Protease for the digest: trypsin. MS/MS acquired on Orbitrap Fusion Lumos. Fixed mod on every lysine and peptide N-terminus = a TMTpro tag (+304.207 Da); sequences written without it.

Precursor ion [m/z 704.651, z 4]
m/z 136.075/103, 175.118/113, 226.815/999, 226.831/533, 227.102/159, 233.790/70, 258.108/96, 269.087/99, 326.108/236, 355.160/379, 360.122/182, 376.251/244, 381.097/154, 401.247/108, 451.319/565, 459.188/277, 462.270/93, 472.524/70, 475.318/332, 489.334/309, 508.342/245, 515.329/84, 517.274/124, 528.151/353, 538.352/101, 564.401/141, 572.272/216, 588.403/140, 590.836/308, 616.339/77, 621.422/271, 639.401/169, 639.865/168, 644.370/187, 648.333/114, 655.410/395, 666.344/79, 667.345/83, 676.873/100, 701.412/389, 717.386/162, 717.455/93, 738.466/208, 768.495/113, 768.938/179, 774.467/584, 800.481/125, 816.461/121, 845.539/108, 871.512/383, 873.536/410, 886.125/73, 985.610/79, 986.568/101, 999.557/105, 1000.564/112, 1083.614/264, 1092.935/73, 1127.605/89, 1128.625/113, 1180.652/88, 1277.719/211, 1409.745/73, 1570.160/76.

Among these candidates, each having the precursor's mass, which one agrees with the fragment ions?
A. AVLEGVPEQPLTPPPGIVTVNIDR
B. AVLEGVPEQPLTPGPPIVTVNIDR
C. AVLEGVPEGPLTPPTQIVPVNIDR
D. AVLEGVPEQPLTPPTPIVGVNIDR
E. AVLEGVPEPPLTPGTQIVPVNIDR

Option A, AVLEGVPEQPLTPPPGIVTVNIDR. How many b and y ions does each candidate match? 16 for A, 14 for B, 9 for C, 13 for D and 9 for E.

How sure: very high
Marked peaks:
175.118  y1
355.160  internal PEQ
376.251  b1
462.270  internal PPPGI
475.318  b2
517.274  y4
588.403  b3
590.836  y11^2
616.339  y5
666.344  internal PEQPLT
717.386  y6
717.455  b4
774.467  b5
816.461  y7
845.539  a6
873.536  b6
986.568  y9
1083.614  y10
1180.652  y11
1277.719  y12
Probably co-isolated: AIPDVALQQNIEGLVAR [z=3] - b2 489.334, y5 515.329, y6 644.370, b4 701.412, b5 800.481, y9 999.557